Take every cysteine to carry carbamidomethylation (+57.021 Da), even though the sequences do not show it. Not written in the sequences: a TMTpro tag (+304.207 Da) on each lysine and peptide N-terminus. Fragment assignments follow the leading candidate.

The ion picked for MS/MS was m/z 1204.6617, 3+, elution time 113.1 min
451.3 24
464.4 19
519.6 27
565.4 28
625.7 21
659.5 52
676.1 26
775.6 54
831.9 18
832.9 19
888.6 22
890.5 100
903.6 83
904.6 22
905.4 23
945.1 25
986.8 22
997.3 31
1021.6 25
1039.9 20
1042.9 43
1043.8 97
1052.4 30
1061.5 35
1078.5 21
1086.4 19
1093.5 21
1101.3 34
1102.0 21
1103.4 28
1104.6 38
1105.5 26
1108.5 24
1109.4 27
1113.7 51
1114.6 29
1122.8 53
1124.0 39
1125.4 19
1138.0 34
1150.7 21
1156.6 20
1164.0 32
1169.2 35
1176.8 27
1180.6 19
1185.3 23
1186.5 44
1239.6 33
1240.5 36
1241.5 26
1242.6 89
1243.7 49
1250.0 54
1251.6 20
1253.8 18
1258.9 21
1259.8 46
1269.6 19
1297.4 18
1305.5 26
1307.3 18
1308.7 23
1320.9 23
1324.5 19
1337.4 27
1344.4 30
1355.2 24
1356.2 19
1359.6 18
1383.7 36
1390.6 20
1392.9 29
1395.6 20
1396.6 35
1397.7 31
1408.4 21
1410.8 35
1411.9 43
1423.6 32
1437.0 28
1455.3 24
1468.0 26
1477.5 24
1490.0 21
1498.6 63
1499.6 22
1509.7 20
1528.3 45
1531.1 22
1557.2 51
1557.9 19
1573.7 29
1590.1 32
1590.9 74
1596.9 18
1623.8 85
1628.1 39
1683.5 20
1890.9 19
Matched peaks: 451.3 is y1 +K, 775.6 is y4 +PVQ, 890.5 is y5 +D, 1021.6 is y6 +M, 1122.8 is y7 +T, 1573.7 is y11, 1890.9 is y14 +GLF, 1102.0 is y17^2 +PTL, 1250.0 is y20^2 +EPA, 1355.2 is y22^2 +PL, 1477.5 is y24^2 +PF, 659.5 is b3 +QIL, 903.6 is b5 +PF, 1113.7 is b7 +PL, 1242.6 is b8 +E, 1410.8 is b10 +PA, 1468.0 is b24^2, 1176.8 is y19-H2O^2, 1392.9 is b10-H2O, 904.6 is b5 isotope, 1114.6 is b7 isotope, 1243.7 is b8 isotope
Candidate: QILPFPLEPAPTLGLFSNYSTMDPVQK (99%)
Chemical formula: C156[13C]14H265N33[15N]4O46S; Calculated monoisotopic mass: 3610.9606 Da; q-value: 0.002; Protein: Zinc finger protein 385A (ZNF385A, Q96PM9); Organism: Homo sapiens; Precursor neutral mass: 3610.963 Da; Residues the ladder does not order: Q1-L3, P4-F5, P6-L7, P9-A10, P11-L13, G14-F16, S17-S20, V25-Q26

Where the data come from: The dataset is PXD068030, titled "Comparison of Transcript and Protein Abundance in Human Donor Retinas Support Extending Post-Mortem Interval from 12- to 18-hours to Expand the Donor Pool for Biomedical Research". The biological source of the sample is Homo sapiens. The sample: material: retina (macular punch inferior to fovea); mixed in multiplex: post-mortem interval 12 h and 18 h, 7 donors; fraction: high pH fraction 35% acetonitrile. Enzymatic digestion was performed using trypsin. Fragment spectra were generated by CID and measured on Orbitrap Eclipse. Fragment m/z values are accurate only to about 0.5.